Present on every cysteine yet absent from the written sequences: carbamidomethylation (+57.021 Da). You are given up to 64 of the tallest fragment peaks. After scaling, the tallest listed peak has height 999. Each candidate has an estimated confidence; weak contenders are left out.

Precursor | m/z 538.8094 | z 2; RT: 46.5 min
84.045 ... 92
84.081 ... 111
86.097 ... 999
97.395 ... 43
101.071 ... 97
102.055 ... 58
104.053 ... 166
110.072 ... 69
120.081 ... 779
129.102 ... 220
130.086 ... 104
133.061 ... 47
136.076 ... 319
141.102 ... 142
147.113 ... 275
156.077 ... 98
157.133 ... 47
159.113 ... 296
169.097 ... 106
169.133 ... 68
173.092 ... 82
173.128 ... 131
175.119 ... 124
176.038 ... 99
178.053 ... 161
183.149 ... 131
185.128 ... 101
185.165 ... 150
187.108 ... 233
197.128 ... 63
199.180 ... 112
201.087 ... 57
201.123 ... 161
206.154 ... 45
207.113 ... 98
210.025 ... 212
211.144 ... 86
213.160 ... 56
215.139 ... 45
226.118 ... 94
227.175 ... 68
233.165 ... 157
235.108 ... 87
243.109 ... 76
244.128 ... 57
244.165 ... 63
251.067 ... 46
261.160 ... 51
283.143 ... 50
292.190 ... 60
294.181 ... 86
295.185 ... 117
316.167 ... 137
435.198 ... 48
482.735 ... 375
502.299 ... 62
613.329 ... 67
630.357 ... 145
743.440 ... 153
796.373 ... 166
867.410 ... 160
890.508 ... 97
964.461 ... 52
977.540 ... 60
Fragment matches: 147.113 -> y1, 502.299 -> y4, 630.357 -> y5, 743.440 -> y6, 890.508 -> y7, 977.540 -> y8, 187.108 -> b2, 129.102 -> y1-H2O, 130.086 -> y1-NH3, 613.329 -> y5-NH3, 169.097 -> b2-H2O, 316.167 -> b3-H2O, 159.113 -> a2, 84.045 -> Imm-Q-NH3, 84.081 -> Imm-K-NH3, 86.097 -> Imm-L/I, 101.071 -> Imm-Q, 120.081 -> Imm-F
Possible identities:
* VSFLQQQVK	confident, 99%
Mods: none | Molecular formula: C49H81N13O14 | Share of listed intensity explained: 46% | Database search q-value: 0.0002 | Protein's organism: Porites lobata | Order not fixed by the main ion series: Q6-V8

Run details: organism=Porites lobata. The enzyme used for digestion was trypsin. Tandem mass spectra were obtained on Q Exactive by means of HCD fragmentation.